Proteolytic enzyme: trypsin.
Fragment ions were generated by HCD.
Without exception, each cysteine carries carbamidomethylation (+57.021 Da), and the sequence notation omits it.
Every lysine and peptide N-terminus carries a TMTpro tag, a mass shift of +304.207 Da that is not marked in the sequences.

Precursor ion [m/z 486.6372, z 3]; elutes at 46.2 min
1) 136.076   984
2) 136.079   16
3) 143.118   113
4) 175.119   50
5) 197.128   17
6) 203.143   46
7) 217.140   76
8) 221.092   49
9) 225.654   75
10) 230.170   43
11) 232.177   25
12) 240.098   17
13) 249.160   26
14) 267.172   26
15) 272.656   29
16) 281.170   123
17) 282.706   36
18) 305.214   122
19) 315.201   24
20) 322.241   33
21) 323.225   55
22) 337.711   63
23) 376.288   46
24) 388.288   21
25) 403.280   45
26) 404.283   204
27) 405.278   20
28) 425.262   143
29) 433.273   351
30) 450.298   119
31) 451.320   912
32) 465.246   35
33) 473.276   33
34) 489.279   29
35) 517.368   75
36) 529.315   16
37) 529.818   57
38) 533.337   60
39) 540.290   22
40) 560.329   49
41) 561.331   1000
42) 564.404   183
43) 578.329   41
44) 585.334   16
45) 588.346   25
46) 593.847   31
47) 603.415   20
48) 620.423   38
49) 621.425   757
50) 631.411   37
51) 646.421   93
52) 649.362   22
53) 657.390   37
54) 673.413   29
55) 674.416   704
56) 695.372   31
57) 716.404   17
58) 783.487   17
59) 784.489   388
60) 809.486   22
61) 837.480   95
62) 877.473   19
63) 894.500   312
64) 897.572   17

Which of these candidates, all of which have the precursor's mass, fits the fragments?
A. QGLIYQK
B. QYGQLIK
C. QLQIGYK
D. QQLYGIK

QQLYGIK, labeled D. Matched b and y ion counts: 2 for A, 6 for B, 4 for C and 11 for D.

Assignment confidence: 99%
Annotation: Y immonium (136.076), int. YG (221.092), y2^2+ (282.706), whole tag (305.214), a1 (405.278), b1 (433.273), y1 (451.320), a2 (533.337), b2 (561.331), y2 (564.404), y3-H2O (603.415), y3 (621.425), a3 (646.421), b3-NH3 (657.390), b3 (674.416), y4 (784.489), a4 (809.486), b4 (837.480), b5-NH3 (877.473), b5 (894.500), y5 (897.572)